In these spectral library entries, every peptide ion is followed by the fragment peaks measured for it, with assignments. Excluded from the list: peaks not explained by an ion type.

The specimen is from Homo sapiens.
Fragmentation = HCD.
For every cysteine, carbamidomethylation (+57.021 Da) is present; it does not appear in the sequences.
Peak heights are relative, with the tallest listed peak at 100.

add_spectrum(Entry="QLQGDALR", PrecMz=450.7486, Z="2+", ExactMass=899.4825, mass_to_charge=[175.119, 214.156, 224.140, 225.123, 242.150, 288.203, 321.172, 330.178, 352.198, 353.182, 359.241, 370.209, 410.205, 441.744, 474.267, 524.249, 531.290, 641.339, 642.323, 659.348, 772.432], I=[8, 11, 8, 9, 9, 6, 11, 6, 3, 14, 18, 2, 2, 100, 6, 3, 50, 3, 16, 37, 3], assignment=["y1", "a2", "b2-H2O", "b2-NH3", "b2", "y2", "y6-H2O²⁺", "y6²⁺", "b3-H2O", "b3-NH3", "y3", "b3", "b4-NH3", "p-H2O²⁺", "y4", "b5-H2O", "y5", "y6-H2O", "y6-NH3", "y6", "y7"])
Confidence: 99%

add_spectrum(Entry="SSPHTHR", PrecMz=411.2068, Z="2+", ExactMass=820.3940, mass_to_charge=[110.072, 147.077, 158.093, 175.072, 175.120, 207.125, 235.120, 239.114, 254.115, 266.642, 275.647, 312.179, 315.168, 324.174, 336.168, 358.684, 367.690, 381.189, 395.216, 396.202, 402.201, 409.185, 413.227, 473.227, 492.227, 510.235, 532.277, 550.288, 630.314, 647.340], I=[6, 15, 1, 10, 23, 5, 24, 3, 2, 12, 28, 9, 32, 100, 1, 2, 8, 2, 5, 4, 13, 2, 43, 2, 1, 1, 4, 32, 3, 40], assignment=["immonium H", "a2", "y1-NH3", "b2", "y1", "int PH-CO", "int PH", "int HT", "b3-H2O", "y4-H2O²⁺", "y4²⁺", "y2", "y5-H2O²⁺", "y5²⁺", "int PHT", "y6-H2O²⁺", "y6²⁺", "a4", "y3-H2O", "y3-NH3", "p-H2O²⁺", "b4", "y3", "int PHTH", "b5-H2O", "b5", "y4-H2O", "y4", "y5-NH3", "y5"])
Confidence: 99%

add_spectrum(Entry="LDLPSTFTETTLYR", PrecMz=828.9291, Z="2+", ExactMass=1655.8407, mass_to_charge=[120.081, 136.076, 157.097, 167.081, 175.118, 185.092, 201.124, 211.145, 229.118, 268.130, 286.139, 298.176, 326.172, 338.184, 342.205, 433.210, 451.270, 552.321, 557.279, 649.326, 653.364, 658.330, 714.872, 782.404, 883.453, 1030.520, 1131.565, 1200.606, 1218.598, 1315.653], I=[9, 4, 11, 8, 9, 16, 16, 5, 63, 22, 12, 3, 4, 5, 9, 7, 4, 8, 9, 9, 15, 55, 12, 20, 47, 44, 40, 4, 56, 100], assignment=["immonium F", "immonium Y", "int PS-CO", "int PS-H2O", "y1", "int PS", "a2", "int LP", "b2", "int PST-H2O", "int PST", "int LPS", "int DLP", "y2", "b3", "int PSTF", "y3", "y4", "y9-H2O²⁺", "y11-H2O²⁺", "y5", "y11²⁺", "y12²⁺", "y6", "y7", "y8", "y9", "y10-H2O", "y10", "y11"])
Confidence: 99%

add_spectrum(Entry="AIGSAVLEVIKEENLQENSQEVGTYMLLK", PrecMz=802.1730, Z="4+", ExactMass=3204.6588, mass_to_charge=[101.072, 102.056, 104.053, 129.103, 130.087, 136.076, 147.113, 157.097, 157.134, 185.129, 198.088, 201.124, 216.098, 229.119, 242.151, 243.134, 258.109, 258.145, 260.198, 311.172, 315.167, 345.141, 373.282, 400.220, 459.184, 481.277, 499.287, 504.323, 667.385, 718.400, 727.399, 768.438, 825.455, 840.481, 924.524, 1053.568, 1164.596, 1181.623], I=[14, 10, 10, 18, 9, 15, 19, 6, 100, 33, 10, 8, 12, 6, 8, 6, 12, 5, 12, 6, 11, 8, 10, 5, 5, 5, 7, 10, 8, 10, 7, 9, 60, 5, 32, 25, 6, 6], assignment=["immonium Q", "immonium E", "immonium M", "y1-H2O", "y1-NH3", "immonium Y", "y1", "int VG", "a2", "b2", "int SQ-H2O", "int EV-CO", "int SQ", "int EV", "b3", "int LE", "int QE", "int KE", "y2", "b4-H2O", "int GSAV", "int SQE", "y3", "b5", "int QENS", "b6-H2O", "b6", "y4", "y5", "b14-H2O²⁺", "b14²⁺", "y6", "y7", "b9", "y8", "y9", "y10-NH3", "y10"])
Confidence: 99%

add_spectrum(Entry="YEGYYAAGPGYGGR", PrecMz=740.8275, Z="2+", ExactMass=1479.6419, mass_to_charge=[102.055, 129.112, 136.075, 175.118, 187.072, 207.112, 235.106, 265.117, 289.161, 293.112, 299.137, 318.145, 327.133, 350.134, 384.154, 485.199, 513.196, 606.300, 663.319, 734.357, 805.392, 968.455, 1188.542], I=[4, 3, 100, 13, 3, 2, 3, 39, 8, 40, 8, 2, 2, 42, 4, 17, 3, 22, 52, 50, 53, 57, 27], assignment=["immonium E", "immonium R", "immonium Y", "y1", "int EG", "int YA-CO", "int YA", "a2", "y3", "b2", "int YY-CO", "int PGY", "int YY", "b3", "int GYY", "a4", "b4", "y6", "y7", "y8", "y9", "y10", "y12"])
Confidence: 99%